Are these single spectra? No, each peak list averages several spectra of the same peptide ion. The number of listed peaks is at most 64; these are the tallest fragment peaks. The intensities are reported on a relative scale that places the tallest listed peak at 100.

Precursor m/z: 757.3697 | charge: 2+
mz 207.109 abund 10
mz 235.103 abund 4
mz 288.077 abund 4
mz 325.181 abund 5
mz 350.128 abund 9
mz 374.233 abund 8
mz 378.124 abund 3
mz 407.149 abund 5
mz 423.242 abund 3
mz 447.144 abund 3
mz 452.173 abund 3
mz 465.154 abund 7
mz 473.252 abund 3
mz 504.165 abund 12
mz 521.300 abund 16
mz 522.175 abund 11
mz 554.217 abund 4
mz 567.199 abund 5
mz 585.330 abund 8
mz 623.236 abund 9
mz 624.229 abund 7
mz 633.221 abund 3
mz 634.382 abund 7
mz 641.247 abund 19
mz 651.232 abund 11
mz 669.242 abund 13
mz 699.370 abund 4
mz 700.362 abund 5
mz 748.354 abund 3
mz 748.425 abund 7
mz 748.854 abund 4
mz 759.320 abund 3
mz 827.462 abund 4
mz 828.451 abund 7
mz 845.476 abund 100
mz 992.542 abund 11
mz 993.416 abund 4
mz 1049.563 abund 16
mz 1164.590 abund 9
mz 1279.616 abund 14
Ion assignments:
374.23 y3 +INK
521.30 y4 +F
634.38 y5 +L
748.43 y6 +N
845.48 y7 +P
423.24 y7++
992.54 y8 +F
1049.56 y9 +G
1164.59 y10 +D
1279.62 y11 +D
235.10 b2 +SF
350.13 b3 +D
465.15 b4 +D
522.18 b5 +G
669.24 b6 +F
993.42 b9 +PNL
828.45 y7-NH3
447.14 b4-H2O
504.17 b5-H2O
651.23 b6-H2O
207.11 a2
641.25 a6
748.35 precursor-H2O++
288.08 int DDG
325.18 int PNL
378.12 int FDD
585.33 int PNLFI
699.37 int PNLFIN
748.85 precursor-H2O++ iso1
Best hit: SFDDGFPNLFINK, 0.99
Mods: none
Molecular formula: C71H100N16O21
Calculated monoisotopic mass: 1512.7249 Da

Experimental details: The sample under study is from Zea mays. Fragmentation technique: CID.